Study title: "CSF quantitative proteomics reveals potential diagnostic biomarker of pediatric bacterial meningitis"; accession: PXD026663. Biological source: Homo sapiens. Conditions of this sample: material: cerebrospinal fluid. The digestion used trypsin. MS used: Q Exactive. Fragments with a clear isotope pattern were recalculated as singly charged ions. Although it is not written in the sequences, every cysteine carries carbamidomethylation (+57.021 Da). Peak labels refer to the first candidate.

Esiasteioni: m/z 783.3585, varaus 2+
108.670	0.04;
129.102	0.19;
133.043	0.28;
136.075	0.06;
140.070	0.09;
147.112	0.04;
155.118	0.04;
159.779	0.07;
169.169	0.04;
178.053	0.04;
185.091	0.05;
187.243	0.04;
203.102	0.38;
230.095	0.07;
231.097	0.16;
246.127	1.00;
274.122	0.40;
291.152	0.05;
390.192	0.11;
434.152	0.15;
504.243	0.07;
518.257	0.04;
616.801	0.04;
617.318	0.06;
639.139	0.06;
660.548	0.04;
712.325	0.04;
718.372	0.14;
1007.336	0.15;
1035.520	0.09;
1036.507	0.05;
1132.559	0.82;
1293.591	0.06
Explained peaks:
- y1, 147.112
- y4, 518.257
- y6, 718.372
- y9, 1035.520
- y10, 1132.559
- b2, 274.122
- b3, 434.152
- y1-H2O, 129.102
- a1, 133.043
- a2, 246.127
- immonium Y, 136.075
Proposed sequence: CICPPGYSLQNEK (99%)
Elemental formula: C66H104N18O22S2 | Precursor error: +0.7 ppm | Matched intensity: 65% | Bonds covered: 6 of 12 | Measured neutral mass: 1564.702 Da | Order not shown by the fragments: C1-I2, P5-Y7, S8-L9, Q10-E12